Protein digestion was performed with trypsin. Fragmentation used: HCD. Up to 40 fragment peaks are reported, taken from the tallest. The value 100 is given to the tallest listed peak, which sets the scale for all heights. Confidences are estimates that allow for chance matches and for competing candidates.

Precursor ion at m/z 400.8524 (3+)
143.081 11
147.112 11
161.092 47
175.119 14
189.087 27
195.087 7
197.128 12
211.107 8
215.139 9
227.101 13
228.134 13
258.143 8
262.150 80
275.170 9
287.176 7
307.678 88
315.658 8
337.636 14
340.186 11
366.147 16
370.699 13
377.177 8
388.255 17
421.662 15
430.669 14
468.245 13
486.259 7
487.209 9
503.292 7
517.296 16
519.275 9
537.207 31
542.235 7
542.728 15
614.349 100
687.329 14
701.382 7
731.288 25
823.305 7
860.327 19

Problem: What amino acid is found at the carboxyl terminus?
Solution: R (arginine).

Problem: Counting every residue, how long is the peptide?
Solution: 10 residues in total.

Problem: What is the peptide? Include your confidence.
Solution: VQIEGHC[Carbamidomethyl]DSR
Confidence: almost certain
Other candidates: none

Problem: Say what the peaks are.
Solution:
175.12	y1+
211.11	b2-NH3+
228.13	b2+
262.15	y2+
337.64	y5++
366.15	y6++
377.18	y3+
421.66	y7-H2O++
430.67	y7++
487.21	y8++
537.21	y4+
542.24	y9-H2O++
542.73	y9-NH3++
731.29	y6+
860.33	y7+

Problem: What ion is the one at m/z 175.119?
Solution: m/z 175.119 is assigned as y1+, that is, the last residue (R), charge 1+.

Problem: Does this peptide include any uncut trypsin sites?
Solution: None were missed.